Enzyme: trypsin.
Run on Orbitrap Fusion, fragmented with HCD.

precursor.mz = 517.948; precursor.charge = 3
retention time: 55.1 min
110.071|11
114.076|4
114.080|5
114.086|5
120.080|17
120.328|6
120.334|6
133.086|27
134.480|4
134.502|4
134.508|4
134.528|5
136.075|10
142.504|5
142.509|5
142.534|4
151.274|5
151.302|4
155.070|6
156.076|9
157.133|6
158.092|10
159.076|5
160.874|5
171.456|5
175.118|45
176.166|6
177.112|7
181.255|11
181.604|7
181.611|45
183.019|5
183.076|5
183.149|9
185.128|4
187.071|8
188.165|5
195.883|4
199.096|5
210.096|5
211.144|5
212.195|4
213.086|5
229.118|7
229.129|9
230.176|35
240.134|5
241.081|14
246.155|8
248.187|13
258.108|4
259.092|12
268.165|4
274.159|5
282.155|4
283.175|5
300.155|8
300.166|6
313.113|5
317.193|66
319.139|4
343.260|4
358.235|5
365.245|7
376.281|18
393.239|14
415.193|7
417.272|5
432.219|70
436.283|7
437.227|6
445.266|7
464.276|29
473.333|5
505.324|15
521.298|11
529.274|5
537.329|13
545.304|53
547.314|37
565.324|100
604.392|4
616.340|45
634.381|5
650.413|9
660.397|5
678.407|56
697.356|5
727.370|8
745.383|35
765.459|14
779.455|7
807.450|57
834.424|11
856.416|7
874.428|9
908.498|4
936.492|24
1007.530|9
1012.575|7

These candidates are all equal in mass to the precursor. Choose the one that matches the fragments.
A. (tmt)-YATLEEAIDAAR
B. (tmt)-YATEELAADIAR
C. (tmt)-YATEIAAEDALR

The answer is (tmt)-YATLEEAIDAAR, option A.

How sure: 99%
Labelled peaks: 136.075 Imm-Y, 157.133 AI-CO internal, 158.092 y1-NH3+, 159.076 DA-CO internal, 175.118 y1+, 185.128 AI internal, 187.071 DA internal, 229.118 ID internal, 229.129 y2-NH3+, 241.081 EE-H2O internal, 246.155 y2+, 258.108 DAA internal, 259.092 EE internal, 300.155 AID internal, 300.166 y3-NH3+, 317.193 y3+, 365.245 a1+, 393.239 b1+, 415.193 y4-NH3+, 432.219 y4+, 436.283 a2+, 464.276 b2+, 537.329 a3+, 545.304 y5+, 547.314 b3-H2O+, 565.324 b3+, 616.340 y6+, 650.413 a4+, 660.397 b4-H2O+, 678.407 b4+, 727.370 y7-H2O+, 745.383 y7+, 779.455 a5+, 807.450 b5+, 856.416 y8-H2O+, 874.428 y8+, 908.498 a6+, 936.492 b6+, 1007.530 b7+